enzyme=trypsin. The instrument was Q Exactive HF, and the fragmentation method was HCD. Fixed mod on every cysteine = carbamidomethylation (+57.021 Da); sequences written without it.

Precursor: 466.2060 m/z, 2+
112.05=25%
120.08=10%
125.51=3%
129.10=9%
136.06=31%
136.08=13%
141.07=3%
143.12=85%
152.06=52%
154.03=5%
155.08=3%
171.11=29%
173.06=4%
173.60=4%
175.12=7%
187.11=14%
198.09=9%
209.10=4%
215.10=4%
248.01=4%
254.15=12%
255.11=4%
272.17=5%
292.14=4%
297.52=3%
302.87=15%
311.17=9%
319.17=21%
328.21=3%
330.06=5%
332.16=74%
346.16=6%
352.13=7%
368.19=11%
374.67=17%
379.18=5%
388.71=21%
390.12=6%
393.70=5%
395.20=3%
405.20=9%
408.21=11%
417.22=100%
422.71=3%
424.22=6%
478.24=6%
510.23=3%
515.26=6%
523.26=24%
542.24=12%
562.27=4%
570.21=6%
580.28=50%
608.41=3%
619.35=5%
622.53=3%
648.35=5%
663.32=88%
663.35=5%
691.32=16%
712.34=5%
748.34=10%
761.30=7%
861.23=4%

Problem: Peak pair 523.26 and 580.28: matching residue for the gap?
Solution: It works out to 57.02, which fits glycine (G) (residue mass 57.02).

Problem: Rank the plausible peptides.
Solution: {"GLT(ph)GGFGSR": "firm, 99%"}

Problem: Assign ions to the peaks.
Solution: imm(F) at 120.08; a2 at 143.12; b2 at 171.11; y1 at 175.12; b3-98 at 254.15; b4-98 at 311.17; y3 at 319.17; y7-98(2+) at 332.16; b3 at 352.13; b5-98 at 368.19; y8-98(2+) at 388.71; precursor-98(2+) at 417.22; b6-98 at 515.26; y5 at 523.26; y6-18 at 562.27; y6 at 580.28; y7-98 at 663.32; y7 at 761.30

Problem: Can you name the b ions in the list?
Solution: b2 and b3.

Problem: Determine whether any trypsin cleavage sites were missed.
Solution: It has none.